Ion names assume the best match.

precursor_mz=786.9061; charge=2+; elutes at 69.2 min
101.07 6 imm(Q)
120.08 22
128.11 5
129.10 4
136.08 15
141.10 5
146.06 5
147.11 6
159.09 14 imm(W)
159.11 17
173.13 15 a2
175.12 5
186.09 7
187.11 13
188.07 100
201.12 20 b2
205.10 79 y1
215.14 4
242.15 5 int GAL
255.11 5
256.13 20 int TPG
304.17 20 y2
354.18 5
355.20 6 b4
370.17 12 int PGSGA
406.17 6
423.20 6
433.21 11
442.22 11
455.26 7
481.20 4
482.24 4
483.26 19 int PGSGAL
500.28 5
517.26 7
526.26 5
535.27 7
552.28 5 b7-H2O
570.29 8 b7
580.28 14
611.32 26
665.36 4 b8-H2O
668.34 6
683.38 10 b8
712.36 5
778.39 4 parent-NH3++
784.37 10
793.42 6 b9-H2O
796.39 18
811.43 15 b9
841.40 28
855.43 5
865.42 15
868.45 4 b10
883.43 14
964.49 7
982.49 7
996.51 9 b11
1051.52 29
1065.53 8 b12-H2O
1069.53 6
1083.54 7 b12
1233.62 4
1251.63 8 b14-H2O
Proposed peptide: VTPGSGALQGQSVSVW
Chance of being right: 99%
Mods: none; Elemental formula: C69H109N19O23; Precursor error: +2.1 ppm; Matched intensity: 39%; Cleavages seen: 10 of 15; Organism: Homo sapiens; Measured neutral mass: 1571.798 Da; Cleavage: one end was not made by the enzyme

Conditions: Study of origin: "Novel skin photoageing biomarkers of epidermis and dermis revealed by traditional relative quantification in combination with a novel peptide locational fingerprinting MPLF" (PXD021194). Biological source: Homo sapiens. Sample conditions: material: skin epidermis. Protease for the digest: trypsin. The peptide ions were fragmented by HCD; the mass spectrometer was Q Exactive.